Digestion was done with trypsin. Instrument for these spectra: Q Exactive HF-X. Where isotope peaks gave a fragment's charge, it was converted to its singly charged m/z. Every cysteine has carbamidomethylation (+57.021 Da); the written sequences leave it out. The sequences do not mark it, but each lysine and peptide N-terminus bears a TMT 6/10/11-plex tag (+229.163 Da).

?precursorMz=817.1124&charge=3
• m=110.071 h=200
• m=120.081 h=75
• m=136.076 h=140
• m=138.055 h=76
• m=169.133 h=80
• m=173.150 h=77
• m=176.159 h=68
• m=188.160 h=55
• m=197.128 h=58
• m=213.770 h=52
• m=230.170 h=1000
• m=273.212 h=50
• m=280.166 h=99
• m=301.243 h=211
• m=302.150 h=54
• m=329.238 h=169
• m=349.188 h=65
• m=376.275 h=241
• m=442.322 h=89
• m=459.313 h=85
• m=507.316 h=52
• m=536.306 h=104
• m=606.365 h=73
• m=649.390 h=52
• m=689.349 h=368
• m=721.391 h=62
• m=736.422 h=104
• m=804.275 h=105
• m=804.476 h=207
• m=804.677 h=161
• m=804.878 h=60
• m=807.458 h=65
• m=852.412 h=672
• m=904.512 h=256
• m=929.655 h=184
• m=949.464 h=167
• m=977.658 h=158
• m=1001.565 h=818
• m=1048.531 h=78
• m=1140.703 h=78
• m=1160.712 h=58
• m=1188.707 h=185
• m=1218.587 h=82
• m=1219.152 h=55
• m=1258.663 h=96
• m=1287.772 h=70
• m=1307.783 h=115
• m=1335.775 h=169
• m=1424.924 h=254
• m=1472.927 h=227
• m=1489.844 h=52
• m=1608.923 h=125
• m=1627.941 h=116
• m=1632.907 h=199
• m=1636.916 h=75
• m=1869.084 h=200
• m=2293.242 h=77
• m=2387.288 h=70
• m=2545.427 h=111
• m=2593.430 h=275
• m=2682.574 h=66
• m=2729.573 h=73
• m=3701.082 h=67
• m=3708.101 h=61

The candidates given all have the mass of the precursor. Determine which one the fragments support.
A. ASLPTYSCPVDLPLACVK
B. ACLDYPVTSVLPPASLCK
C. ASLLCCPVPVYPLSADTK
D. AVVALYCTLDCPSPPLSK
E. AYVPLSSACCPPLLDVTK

B: ACLDYPVTSVLPPASLCK. Matched ions (b and y): 1 for A, 11 for B, 1 for C, 1 for D and 1 for E.

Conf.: 99%
Peak assignments:
376.275  y1
536.306  y2
649.390  y3
736.422  y4
807.458  y5
904.512  y6
1001.565  y7
689.349  b4
852.412  b5
949.464  b6
1048.531  b7
273.212  a1
136.076  immonium Y
230.170  cleaved tag